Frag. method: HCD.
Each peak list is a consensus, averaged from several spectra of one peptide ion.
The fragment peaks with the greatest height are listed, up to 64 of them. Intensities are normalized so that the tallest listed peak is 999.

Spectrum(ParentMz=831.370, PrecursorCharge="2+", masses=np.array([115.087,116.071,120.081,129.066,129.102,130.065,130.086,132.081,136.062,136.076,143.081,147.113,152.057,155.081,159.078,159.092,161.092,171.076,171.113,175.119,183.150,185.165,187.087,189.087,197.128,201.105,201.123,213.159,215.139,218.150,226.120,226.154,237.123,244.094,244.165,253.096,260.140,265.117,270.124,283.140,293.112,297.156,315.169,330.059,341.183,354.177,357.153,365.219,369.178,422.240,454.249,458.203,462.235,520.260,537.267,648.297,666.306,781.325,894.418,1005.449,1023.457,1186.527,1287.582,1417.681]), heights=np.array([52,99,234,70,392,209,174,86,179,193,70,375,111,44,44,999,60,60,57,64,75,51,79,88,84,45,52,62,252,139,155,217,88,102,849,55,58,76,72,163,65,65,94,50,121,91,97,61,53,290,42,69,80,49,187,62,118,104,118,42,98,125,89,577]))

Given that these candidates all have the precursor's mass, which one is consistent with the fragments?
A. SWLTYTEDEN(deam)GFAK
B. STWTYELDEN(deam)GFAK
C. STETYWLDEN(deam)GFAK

Option B.

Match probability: 0.99
Labelled peaks:
m/z 120.081: immonium F
m/z 129.102: y1-H2O
m/z 130.086: y1-NH3
m/z 136.076: immonium Y
m/z 147.113: y1
m/z 159.092: immonium W
m/z 161.092: a2
m/z 171.076: b2-H2O
m/z 189.087: b2
m/z 201.123: y2-NH3
m/z 218.150: y2
m/z 237.123: internal TY-CO
m/z 265.117: internal TY
m/z 293.112: internal YE
m/z 357.153: b3-H2O
m/z 365.219: y3
m/z 422.240: y4
m/z 458.203: b4-H2O
m/z 537.267: y5
m/z 648.297: y6-H2O
m/z 666.306: y6
m/z 894.418: y8
m/z 1005.449: y9-H2O
m/z 1023.457: y9
m/z 1186.527: y10
m/z 1287.582: y11